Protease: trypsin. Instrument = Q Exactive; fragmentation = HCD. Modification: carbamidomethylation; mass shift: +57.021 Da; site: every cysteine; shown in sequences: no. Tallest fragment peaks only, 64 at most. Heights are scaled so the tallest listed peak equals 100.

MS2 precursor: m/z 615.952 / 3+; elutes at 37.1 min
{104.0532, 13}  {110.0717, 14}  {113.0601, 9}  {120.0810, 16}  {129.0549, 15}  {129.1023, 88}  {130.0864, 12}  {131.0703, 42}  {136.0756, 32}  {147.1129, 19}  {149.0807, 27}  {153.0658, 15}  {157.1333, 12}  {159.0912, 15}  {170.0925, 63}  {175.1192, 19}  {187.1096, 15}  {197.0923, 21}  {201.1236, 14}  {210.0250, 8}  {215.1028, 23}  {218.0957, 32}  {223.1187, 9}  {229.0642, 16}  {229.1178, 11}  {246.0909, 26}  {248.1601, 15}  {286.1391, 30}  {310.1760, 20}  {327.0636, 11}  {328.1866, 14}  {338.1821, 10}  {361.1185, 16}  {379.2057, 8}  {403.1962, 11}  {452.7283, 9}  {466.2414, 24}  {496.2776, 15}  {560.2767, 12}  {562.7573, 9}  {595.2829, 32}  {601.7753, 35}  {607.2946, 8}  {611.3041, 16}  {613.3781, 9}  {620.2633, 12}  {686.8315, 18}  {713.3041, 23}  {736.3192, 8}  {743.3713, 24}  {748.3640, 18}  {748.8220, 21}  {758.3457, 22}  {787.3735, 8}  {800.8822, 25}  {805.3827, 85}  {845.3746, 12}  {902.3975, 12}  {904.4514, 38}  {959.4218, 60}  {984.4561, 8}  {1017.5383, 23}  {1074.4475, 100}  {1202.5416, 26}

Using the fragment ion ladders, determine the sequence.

With m/z 615.952 and charge 3+, the precursor has a neutral mass of 1844.834 Da.

y ions, from the C-terminus, starting at water plus a proton (19.018):
y1 175.1192: +156.1014 = R
y2 338.1821: +163.0629 = Y
y3 466.2414: +128.0593 = Q
y4 595.2829: +129.0415 = E
y5 758.3457: +163.0628 = Y
y6 845.3746: +87.0289 = S
y7 902.3975: +57.0229 = G
y8 959.4218: +57.0243 = G
y9 1074.4475: +115.0257 = D
y10 1202.5416: +128.0941 = K
From the final y ion to the full peptide (MH+): 643.30 = a gap, not read here

The b ladder begins at 1.007 (a proton) and is read from the N-terminus:
b2 246.0909: +245.0836 = a gap (could be M + N, in either order)
b3 361.1185: +115.0276 = D

b 361.1185 plus y 1202.5416 differs from the neutral mass plus two protons by 283.19 = a gap, not read here

So far the sequence reads [245.0836]D[283.19]KDGGSYEQYR, with masses in place of the unread parts.

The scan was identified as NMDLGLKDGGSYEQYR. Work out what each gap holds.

The gap of 245.0836 is NM, calculated 245.083.
The gap of 283.19 is LGL, calculated 283.190.
The whole peptide comes to 1844.836 Da, against 1844.834 measured.

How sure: confident
Marked peaks: 175.1192 y1 | 338.1821 y2 | 466.2414 y3 | 595.2829 y4 | 758.3457 y5 | 845.3746 y6 | 902.3975 y7 | 959.4218 y8 | 1074.4475 y9 | 1202.5416 y10 | 601.7753 y10++ | 686.8315 y12++ | 743.3713 y13++ | 800.8822 y14++ | 246.0909 b2 | 361.1185 b3 | 229.0642 b2-NH3 | 218.0957 a2 | 286.1391 int. DLG | 104.0532 imm(M) | 136.0756 imm(Y)